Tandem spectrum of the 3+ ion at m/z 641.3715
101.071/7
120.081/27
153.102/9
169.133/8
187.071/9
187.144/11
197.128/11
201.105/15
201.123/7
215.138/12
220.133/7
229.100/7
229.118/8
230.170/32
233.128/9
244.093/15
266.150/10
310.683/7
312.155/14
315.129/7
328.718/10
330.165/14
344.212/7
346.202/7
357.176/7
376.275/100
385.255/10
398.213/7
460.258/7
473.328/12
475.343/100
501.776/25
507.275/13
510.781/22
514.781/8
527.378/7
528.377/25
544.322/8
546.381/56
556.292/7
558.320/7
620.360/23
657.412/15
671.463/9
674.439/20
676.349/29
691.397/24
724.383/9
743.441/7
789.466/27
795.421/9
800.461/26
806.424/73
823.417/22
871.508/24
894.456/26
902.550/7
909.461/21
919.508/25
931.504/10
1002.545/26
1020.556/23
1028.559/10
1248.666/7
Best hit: (tmt)-NYLADLTLDQAVK(tmt)
Posterior probability: 0.99
Modified residues: a TMT 6/10/11-plex tag on the N-terminus and a TMT 6/10/11-plex tag on K13
Elemental formula: C81[13C]8H146N18[15N]2O26
Precursor mass error: +0.0 ppm
Bonds covered: 12 of 12
Taxon: Oceanidesulfovibrio marinus
Precursor neutral mass: 1921.093 Da
Fragment annotation:
- 101.071: Q immonium
- 187.071: int(AD)
- 187.144: int(LT-CO)
- 197.128: int(LT-H2O)
- 201.123: int(DL-CO)
- 215.138: int(LT)
- 229.118: int(DL)
- 230.170: whole tag
- 244.093: int(DQ)
- 312.155: int(DLT-H2O)
- 315.129: int(DQA)
- 330.165: int(DLT)
- 344.212: b_1+
- 357.176: int(LDQ)
- 376.275: y_1+
- 475.343: y_2+
- 507.275: b_2+
- 546.381: y_3+
- 620.360: b_3+
- 657.412: y_4-NH3+
- 674.439: y_4+
- 691.397: b_4+
- 789.466: y_5+
- 806.424: b_5+
- 902.550: y_6+
- 919.508: b_6+
- 1002.545: b_7-H2O+
- 1020.556: b_7+
- 1248.666: b_9+

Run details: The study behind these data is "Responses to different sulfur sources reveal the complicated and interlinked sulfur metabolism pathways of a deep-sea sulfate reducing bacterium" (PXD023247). The sample material stems from Oceanidesulfovibrio marinus. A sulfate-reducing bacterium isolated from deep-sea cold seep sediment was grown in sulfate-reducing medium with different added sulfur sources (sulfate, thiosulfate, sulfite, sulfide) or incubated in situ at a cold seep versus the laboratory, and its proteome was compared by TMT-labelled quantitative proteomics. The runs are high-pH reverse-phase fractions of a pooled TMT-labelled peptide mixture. Digest: trypsin. Instrument: Q Exactive Plus; fragmentation: HCD.